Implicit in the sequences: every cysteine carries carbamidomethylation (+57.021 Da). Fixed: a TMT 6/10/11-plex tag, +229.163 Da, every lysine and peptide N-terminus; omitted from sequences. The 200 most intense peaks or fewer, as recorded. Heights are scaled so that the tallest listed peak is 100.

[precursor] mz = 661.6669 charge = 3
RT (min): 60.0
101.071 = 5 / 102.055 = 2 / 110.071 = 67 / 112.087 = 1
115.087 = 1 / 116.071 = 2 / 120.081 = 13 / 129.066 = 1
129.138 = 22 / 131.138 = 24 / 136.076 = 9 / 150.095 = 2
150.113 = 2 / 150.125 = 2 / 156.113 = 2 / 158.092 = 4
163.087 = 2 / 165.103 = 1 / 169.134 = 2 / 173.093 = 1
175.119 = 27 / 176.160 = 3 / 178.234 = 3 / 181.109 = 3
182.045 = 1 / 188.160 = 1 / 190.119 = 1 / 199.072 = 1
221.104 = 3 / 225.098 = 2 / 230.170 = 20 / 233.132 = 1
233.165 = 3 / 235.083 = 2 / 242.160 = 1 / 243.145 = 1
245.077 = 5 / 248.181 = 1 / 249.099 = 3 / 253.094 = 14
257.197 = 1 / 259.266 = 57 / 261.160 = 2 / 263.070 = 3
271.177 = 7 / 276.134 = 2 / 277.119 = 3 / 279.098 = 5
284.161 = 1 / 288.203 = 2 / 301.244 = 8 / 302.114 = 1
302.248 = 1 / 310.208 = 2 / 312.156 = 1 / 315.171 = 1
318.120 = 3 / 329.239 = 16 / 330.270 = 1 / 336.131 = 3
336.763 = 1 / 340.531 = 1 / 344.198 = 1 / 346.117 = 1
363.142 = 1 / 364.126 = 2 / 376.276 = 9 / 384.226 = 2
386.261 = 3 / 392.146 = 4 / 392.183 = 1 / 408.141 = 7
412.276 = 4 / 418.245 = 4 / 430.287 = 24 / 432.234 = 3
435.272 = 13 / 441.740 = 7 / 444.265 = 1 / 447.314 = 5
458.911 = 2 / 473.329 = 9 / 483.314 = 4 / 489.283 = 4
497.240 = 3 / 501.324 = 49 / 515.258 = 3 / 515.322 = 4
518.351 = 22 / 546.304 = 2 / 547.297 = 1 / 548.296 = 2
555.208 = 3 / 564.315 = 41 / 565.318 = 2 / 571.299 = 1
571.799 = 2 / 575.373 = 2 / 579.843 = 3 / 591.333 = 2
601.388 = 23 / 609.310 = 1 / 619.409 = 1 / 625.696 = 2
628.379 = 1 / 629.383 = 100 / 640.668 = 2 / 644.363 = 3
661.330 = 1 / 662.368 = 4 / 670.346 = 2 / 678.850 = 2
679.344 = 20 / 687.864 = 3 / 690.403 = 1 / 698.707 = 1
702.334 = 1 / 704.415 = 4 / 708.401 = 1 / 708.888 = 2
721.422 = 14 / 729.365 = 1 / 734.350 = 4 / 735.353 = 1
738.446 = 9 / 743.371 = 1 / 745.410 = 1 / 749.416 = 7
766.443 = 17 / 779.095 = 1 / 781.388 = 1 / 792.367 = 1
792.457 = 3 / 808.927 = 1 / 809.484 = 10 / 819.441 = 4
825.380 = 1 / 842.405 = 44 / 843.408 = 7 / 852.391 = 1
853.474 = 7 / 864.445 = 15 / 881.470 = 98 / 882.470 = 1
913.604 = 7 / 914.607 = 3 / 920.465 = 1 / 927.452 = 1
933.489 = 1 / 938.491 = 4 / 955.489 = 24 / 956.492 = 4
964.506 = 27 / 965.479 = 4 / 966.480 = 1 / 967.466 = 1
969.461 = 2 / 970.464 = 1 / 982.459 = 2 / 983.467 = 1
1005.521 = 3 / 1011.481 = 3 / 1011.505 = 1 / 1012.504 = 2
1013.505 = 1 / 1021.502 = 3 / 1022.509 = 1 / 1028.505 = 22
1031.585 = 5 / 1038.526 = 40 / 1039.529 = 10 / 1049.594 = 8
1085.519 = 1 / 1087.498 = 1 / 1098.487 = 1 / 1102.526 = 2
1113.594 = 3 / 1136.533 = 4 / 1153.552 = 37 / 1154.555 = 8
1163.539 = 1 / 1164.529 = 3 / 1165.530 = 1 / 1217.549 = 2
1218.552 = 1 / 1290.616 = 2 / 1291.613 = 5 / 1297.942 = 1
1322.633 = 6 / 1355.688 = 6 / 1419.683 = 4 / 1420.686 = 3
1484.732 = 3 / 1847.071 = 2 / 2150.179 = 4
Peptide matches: {"VTAQHDM[Oxidation]IYDEFIR": "99%"}
Error: +0.9 ppm
Cleavages seen: 13 of 13
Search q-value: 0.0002
Species: Bacillus subtilis
Order not shown by the fragments: none
Peaks accounted for:
629.383  b4
881.470  b6
110.071  imm(H)
501.324  b3
842.405  y6
564.315  y4
1038.526  y8-CH4SO
1153.552  y9-CH4SO
964.506  b7-CH4SO
175.119  y1
131.138  reporter ion
955.489  y7
430.287  b2
601.388  a4
1028.505  b7
129.138  reporter ion
230.170  whole tag
679.344  y5
766.443  b5
329.239  b1
864.445  b6-NH3
253.094  internal HD
435.272  y3
120.081  imm(F)
1039.529  y8-CH4SO M+1
473.329  a3
738.446  a5
136.076  imm(Y)
1154.555  y9-CH4SO M+1
301.244  a1
853.474  a6
749.416  b5-NH3
843.408  y6 M+1
271.177  y2-NH3
408.141  internal YDE
1355.688  b10-CH4SO
101.071  imm(Q)
245.077  internal DE
279.098  internal YD
483.314  b3-H2O
1419.683  b10
418.245  y3-NH3
412.276  b2-H2O
956.492  y7 M+1
392.146  internal DEF
158.092  y1-NH3
233.165  internal FI-CO
1011.481  b7-NH3
1484.732  b11-CH4SO
555.208  internal YDEF
432.234  b6-H2O^2
1420.686  b10 M+1
263.070  internal DM[Oxidation]
277.119  internal EF
546.304  y4-H2O
1102.526  y8
102.055  imm(E)
565.318  y4 M+1
288.203  y2
1290.616  y10-CH4SO
261.160  internal FI
1217.549  y9
225.098  internal HD-CO
392.183  internal IYD
825.380  y6-NH3
173.093  internal TA
112.087  imm(R-NH3)
571.299  b8^2
882.470  b6 M+1
1218.552  y9 M+1
302.248  a1 M+1

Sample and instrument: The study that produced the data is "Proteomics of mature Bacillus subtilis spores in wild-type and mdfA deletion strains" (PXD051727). Species sampled: Bacillus subtilis PY79. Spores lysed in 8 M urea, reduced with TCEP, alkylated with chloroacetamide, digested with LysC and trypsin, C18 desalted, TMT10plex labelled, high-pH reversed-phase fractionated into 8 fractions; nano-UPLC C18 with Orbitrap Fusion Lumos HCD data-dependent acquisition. Sample details: strain: PY79; material: mature spores; extract: high pH reversed-phase peptide fraction; fraction: 2. The digesting enzyme was trypsin.